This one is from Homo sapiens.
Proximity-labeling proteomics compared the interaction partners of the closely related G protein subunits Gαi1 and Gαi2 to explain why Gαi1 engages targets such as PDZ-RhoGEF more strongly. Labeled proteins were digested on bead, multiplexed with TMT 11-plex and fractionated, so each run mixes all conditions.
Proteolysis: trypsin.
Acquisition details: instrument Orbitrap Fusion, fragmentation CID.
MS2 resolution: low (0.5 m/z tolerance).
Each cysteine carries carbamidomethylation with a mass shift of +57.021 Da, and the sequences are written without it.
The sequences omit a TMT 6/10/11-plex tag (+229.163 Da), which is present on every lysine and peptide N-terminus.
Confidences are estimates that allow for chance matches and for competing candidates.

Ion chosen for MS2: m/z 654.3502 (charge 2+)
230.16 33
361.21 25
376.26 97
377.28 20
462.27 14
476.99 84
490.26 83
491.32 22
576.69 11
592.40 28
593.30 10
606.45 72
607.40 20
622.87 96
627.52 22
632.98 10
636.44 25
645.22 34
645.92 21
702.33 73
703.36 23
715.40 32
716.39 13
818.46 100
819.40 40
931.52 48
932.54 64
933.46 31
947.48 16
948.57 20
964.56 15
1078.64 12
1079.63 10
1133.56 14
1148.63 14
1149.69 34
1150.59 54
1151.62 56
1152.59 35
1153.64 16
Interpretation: MEPDTEK (95%)
Modifications: only the fixed ones
Formula: C50[13C]8H96N10[15N]2O19S
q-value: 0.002
Protein match: E3 ubiquitin-protein ligase RBBP6 (RBBP6, Q7Z6E9)
Position in protein: 1184-1190
Annotation: y5 at 818.46; y1 at 376.26; b2 at 490.26; b4 at 702.33; y3 at 606.45; b6 at 932.54; y5 M+1 at 819.40; prec-H2O++ at 645.22; b6 M+1 at 933.46; b1 at 361.21; b2 M+1 at 491.32; y1 M+1 at 377.28; y3 M+1 at 607.40; y6 at 947.48; a2 at 462.27